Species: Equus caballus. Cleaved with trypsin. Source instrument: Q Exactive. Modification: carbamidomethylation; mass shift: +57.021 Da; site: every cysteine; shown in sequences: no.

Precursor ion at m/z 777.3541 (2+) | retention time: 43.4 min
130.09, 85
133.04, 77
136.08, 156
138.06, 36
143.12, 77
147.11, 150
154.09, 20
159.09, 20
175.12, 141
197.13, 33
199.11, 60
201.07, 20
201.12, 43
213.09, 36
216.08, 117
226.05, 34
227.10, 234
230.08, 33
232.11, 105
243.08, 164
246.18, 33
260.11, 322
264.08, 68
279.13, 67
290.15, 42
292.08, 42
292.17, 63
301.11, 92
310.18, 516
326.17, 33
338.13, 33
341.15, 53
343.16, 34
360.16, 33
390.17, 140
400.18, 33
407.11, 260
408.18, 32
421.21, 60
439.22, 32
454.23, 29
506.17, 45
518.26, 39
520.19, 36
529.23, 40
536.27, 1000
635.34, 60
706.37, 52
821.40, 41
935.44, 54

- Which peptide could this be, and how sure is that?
  VCMDLNDAVPEYK
Certainty: very high

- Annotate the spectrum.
  147.11 = y1, 310.18 = y2, 439.22 = y3, 536.27 = y4, 635.34 = y5, 706.37 = y6, 821.40 = y7, 935.44 = y8, 260.11 = b2, 506.17 = b4, 130.09 = y1-NH3, 292.17 = y2-H2O, 421.21 = y3-H2O, 518.26 = y4-H2O, 232.11 = a2, 197.13 = int. VP, 199.11 = int. PE-CO, 227.10 = int. PE, 230.08 = int. ND, 264.08 = int. CM-CO, 292.08 = int. CM, 301.11 = int. NDA, 326.17 = int. VPE, 343.16 = int. DLN, 360.16 = int. MDL, 390.17 = int. PEY, 400.18 = int. NDAV, 407.11 = int. CMD, 520.19 = int. CMDL, 133.04 = Imm-C(cam), 136.08 = Imm-Y

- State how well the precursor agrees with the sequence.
  That is an error of +2.2 ppm, since the calculated m/z is 777.3524.